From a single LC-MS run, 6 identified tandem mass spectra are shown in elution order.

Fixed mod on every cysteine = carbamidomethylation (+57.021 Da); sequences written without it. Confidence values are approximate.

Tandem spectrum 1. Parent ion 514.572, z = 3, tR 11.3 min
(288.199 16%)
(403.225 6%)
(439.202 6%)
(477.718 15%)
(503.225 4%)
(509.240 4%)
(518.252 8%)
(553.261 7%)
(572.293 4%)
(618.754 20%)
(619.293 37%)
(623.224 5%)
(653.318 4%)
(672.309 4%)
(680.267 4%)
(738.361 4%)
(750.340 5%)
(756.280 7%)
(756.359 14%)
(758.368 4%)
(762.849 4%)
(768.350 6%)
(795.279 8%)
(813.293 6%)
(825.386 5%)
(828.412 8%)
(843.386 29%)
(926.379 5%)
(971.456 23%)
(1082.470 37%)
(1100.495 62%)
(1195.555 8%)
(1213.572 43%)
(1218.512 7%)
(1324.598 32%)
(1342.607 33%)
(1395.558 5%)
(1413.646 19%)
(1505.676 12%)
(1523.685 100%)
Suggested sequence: QAELEQSHTDDLR
Match confidence: 99%
Assignments:
y9: 1100.495
y10: 1213.572
y5: 619.293
y9-18: 1082.470
y11: 1342.607
y11-18: 1324.598
y7: 843.386
y8: 971.456
b11-18^2+: 618.754
y12: 1413.646
y2: 288.199
y8-17^2+: 477.718
y6: 756.359
y10-18: 1195.555
y4: 518.252
b5-18: 553.261
b7-18: 768.350
y3: 403.225
y7-18: 825.386

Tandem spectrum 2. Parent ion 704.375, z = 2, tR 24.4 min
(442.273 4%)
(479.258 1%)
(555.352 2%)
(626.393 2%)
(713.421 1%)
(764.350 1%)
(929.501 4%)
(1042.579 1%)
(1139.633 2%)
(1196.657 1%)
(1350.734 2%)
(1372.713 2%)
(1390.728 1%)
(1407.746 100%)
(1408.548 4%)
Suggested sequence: GPGGPISESAIAPVR
Match confidence: 99%
Assignments:
prec: 1407.746
y9: 929.501
y4: 442.273
y6: 626.393
y5: 555.352
y11: 1139.633
y14: 1350.734
y10: 1042.579
y7: 713.421
b6: 479.258
y12: 1196.657
b9-18: 764.350

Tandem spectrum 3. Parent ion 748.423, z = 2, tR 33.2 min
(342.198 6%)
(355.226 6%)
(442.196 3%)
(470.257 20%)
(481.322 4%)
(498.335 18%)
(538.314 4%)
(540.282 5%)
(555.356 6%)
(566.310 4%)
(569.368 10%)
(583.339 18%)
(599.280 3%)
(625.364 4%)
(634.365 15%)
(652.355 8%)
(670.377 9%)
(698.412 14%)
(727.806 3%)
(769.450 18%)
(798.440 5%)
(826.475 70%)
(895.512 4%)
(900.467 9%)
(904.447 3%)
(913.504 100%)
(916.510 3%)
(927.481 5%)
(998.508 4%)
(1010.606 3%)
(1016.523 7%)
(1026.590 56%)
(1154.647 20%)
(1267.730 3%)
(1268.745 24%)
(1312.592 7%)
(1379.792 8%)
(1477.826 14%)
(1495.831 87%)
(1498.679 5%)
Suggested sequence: VEIQLSGAEAPLLR
Match confidence: 99%
Assignments:
y9: 913.504
prec: 1495.831
y8: 826.475
y10: 1026.590
b4: 470.257
y11: 1154.647
b5: 583.339
y7: 769.450
y4: 498.335
y12^2+: 634.365
y6: 698.412
y5: 569.368
b6: 670.377
b6-18: 652.355
b3: 342.198
b8: 798.440
b9: 927.481
b5-17: 566.310
y12-18^2+: 625.364
b10: 998.508
y12: 1267.730

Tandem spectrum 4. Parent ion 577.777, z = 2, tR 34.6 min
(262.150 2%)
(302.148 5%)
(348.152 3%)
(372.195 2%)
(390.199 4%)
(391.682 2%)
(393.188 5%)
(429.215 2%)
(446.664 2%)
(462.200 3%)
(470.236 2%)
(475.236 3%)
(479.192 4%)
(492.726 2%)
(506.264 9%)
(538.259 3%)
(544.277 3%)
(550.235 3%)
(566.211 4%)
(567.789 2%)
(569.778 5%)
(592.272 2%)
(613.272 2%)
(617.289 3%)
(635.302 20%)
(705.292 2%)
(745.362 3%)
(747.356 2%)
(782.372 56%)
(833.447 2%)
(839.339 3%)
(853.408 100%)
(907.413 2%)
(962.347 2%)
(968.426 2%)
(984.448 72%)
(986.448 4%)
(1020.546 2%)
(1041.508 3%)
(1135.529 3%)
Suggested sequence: GLMAFEIMDK
Match confidence: 99%
Assignments:
y7: 853.408
y8: 984.448
y6: 782.372
y5: 635.302
y4: 506.264
b3: 302.148
internal FEI: 390.199
internal MAFE: 479.192
internal AFE: 348.152
y5-18: 617.289
y6^2+: 391.682
y8^2+: 492.726

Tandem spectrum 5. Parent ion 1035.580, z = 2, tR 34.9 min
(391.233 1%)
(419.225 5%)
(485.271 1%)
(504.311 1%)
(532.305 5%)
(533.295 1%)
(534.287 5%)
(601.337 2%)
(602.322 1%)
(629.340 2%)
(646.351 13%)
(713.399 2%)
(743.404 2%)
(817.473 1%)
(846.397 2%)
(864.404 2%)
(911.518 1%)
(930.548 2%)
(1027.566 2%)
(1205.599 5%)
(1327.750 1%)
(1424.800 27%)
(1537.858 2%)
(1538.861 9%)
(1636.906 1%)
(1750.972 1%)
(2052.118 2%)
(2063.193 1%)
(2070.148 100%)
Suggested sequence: FTAVINPPQATIVAIGTTQK
Match confidence: 90%
Assignments:
prec: 2070.148
y14: 1424.800
b6: 646.351
b5: 532.305
y5: 534.287
b4: 419.225
b7: 743.404
y9: 930.548
y13: 1327.750
y18^2+: 911.518
a5: 504.311
a4: 391.233
y8: 817.473

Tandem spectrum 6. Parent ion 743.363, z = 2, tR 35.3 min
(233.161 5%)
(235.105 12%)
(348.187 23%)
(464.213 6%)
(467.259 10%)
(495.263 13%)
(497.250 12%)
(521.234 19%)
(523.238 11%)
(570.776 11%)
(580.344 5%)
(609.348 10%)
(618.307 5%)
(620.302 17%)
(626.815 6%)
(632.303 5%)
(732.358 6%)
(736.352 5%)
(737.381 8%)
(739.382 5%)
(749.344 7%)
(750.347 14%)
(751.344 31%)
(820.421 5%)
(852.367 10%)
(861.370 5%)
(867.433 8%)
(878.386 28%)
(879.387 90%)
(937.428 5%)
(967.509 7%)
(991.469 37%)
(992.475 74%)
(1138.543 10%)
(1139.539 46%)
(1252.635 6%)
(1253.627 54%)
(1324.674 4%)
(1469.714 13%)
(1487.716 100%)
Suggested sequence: YALFIEEVGGMEK
Match confidence: 99%
Assignments:
y9: 991.469
y8: 878.386
b3: 348.187
y5: 521.234
y6: 620.302
b2: 235.105
y10: 1138.543
b6: 737.381
y7: 749.344
y4: 464.213

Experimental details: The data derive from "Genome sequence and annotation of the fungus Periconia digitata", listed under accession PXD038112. Material from Periconia digitata was analysed. Proteomic data were generated to support genome annotation of the fungus Periconia digitata, grown in several liquid media. Mycelium proteins were extracted sequentially with different buffers and analysed by LC-MS/MS. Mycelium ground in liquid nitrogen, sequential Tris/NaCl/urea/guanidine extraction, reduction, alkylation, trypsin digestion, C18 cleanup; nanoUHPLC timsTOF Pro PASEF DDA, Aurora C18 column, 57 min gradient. Digested with trypsin. These spectra were measured on timsTOF Pro.